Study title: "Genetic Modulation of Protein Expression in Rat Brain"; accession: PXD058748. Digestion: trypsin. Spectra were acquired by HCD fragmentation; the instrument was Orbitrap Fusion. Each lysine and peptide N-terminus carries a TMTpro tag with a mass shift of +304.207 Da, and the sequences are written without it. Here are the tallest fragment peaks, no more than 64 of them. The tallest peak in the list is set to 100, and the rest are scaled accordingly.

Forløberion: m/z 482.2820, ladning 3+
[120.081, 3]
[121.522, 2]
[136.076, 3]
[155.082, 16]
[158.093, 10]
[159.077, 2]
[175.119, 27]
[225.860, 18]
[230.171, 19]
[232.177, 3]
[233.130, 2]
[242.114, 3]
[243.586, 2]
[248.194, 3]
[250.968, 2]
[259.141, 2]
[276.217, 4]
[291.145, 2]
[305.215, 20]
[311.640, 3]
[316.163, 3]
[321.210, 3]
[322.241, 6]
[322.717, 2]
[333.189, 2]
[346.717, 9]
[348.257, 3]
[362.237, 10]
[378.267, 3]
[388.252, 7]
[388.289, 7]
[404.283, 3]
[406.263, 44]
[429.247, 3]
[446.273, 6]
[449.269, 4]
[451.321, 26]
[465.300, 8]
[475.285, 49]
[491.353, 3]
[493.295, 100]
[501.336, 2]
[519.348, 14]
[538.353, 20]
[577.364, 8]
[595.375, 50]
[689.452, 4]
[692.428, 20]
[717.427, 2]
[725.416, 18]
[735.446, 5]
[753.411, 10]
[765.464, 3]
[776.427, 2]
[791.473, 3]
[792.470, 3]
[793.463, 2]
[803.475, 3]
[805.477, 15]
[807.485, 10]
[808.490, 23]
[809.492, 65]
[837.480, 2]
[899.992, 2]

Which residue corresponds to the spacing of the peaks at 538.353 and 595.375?
Taking the difference yields 57.022, in agreement with glycine (G), residue mass 57.021.

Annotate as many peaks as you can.
451.321 -> y1+ +K; 538.353 -> y2+ +S; 595.375 -> y3+ +G; 692.428 -> y4+ +P; 346.717 -> y4++; 406.263 -> b1+ +T; 493.295 -> b2+ +S; 753.411 -> b4+ +PY; 577.364 -> y3-H2O+; 837.480 -> y5-H2O+; 475.285 -> b2-H2O+; 378.267 -> a1+; 465.300 -> a2+; 725.416 -> a4+; 155.082 -> PG internal; 242.114 -> PGS internal; 136.076 -> Imm-Y; 305.215 -> tag ion

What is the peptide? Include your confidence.
TSPYPGSK
ID confidence: confident, 99%

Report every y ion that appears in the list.
y1, y2, y3 and y4.

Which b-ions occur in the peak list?
b1, b2 and b4.

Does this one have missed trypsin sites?
Count: 0.

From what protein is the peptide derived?
ADP-ribose pyrophosphatase, mitochondrial (Nudt9, Q5XIG0), residues 67 to 74.